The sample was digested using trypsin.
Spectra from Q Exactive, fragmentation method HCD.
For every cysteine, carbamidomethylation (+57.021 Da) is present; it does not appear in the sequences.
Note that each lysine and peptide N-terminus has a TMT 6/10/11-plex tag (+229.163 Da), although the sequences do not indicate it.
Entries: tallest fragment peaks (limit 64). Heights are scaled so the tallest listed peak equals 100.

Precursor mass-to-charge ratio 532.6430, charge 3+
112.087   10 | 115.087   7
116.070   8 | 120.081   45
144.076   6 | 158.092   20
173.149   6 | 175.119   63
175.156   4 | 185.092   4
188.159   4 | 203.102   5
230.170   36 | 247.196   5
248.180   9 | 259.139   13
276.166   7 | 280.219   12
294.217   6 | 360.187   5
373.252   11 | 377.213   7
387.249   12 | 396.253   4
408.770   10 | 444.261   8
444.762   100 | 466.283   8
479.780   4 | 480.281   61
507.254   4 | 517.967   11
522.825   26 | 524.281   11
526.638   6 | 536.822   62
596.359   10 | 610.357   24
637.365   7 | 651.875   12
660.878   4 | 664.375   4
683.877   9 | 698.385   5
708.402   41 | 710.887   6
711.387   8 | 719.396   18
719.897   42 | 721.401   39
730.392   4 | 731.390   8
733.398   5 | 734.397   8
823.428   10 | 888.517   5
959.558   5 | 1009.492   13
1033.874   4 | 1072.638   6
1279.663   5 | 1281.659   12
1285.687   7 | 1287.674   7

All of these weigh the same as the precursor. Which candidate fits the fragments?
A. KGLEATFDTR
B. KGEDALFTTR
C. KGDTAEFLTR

Option B. In terms of matched b and y ions, the counts are 5 for A, 18 for B and 6 for C.

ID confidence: 0.99
Interpreted peaks:
b4++: 444.762
y1: 175.119
b6++: 536.822
b5++: 480.281
immonium F: 120.081
y6: 708.402
tag ion: 230.170
b7++: 610.357
y1-NH3: 158.092
y2-NH3: 259.139
y9: 1009.492
b8-H2O++: 651.875
b3++: 387.249
y4: 524.281
immonium R-NH3: 112.087
y7: 823.428
y3: 377.213
y5: 637.365
y2: 276.166
parent-H2O+++: 526.638
b1++: 294.217
b6: 1072.638
y3-NH3: 360.187
TT internal: 203.102
b4: 888.517
b5: 959.558
y4-NH3: 507.254
b8++: 660.878
TT-H2O internal: 185.092